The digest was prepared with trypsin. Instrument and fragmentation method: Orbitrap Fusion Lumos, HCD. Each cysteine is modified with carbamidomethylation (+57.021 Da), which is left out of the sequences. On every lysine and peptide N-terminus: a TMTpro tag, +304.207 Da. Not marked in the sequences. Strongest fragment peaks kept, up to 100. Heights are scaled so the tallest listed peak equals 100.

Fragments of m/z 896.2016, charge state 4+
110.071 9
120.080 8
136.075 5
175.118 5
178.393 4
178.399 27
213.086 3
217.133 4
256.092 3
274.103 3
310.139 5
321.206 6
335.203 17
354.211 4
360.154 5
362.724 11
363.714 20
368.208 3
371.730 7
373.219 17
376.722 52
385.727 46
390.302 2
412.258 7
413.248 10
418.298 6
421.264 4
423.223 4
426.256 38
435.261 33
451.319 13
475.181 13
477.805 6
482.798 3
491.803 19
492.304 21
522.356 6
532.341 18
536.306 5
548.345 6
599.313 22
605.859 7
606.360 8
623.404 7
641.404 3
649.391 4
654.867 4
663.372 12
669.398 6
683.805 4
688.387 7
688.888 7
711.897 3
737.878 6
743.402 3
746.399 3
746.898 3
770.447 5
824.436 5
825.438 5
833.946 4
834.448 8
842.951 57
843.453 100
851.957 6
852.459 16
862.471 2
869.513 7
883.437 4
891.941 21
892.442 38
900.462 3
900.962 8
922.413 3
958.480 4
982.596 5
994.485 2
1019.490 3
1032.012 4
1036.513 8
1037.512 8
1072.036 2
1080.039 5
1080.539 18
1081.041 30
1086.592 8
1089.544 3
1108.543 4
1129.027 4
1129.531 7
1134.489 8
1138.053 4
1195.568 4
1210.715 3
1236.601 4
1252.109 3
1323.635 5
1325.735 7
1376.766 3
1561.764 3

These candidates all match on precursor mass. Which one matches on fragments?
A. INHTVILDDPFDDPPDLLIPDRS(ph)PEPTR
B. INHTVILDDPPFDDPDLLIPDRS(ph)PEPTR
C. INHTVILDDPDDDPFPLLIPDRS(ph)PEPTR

A fits best. The b and y ions that match come to 25 for A, 23 for B and 22 for C.

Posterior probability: 99%
Peaks accounted for: immonium H = 110.071; immonium F = 120.080; y_1 = 175.118; int(DP) = 213.086; int(DPP) = 310.139; b_3(2+) = 335.203; int(DPF) = 360.154; y_3 = 373.219; b_4-H2O(2+) = 376.722; b_4(2+) = 385.727; a_1 = 390.302; b_1 = 418.298; int(PPDL) = 423.223; b_5-H2O(2+) = 426.256; b_5(2+) = 435.261; int(DDPF) = 475.181; b_6-H2O(2+) = 482.798; b_6(2+) = 491.803; b_6(2+)+i = 492.304; b_2 = 532.341; int(PPDLL) = 536.306; b_7(2+) = 548.345; y_5 = 599.313; b_8(2+) = 605.859; b_8(2+)+i = 606.360; a_3 = 641.404; int(PPDLLI) = 649.391; b_9(2+) = 663.372; b_3 = 669.398; y_12-H3PO4(2+) = 688.387; y_12-H3PO4(2+)+i = 688.888; b_10(2+) = 711.897; b_4 = 770.447; y_7-H3PO4 = 824.436; y_7-H3PO4+i = 825.438; b_12-H2O(2+) = 833.946; b_12(2+) = 842.951; b_12(2+)+i = 843.453; b_5 = 869.513; y_15(2+) = 891.941; y_15(2+)+i = 892.442; b_13(2+) = 900.462; y_7 = 922.413; b_6 = 982.596; y_9-H3PO4 = 1036.513; y_9-H3PO4+i = 1037.512; y_19-H3PO4(2+) = 1080.039; y_19(2+) = 1129.027; y_19(2+)+i = 1129.531; y_9 = 1134.489; b_8 = 1210.715; b_9 = 1325.735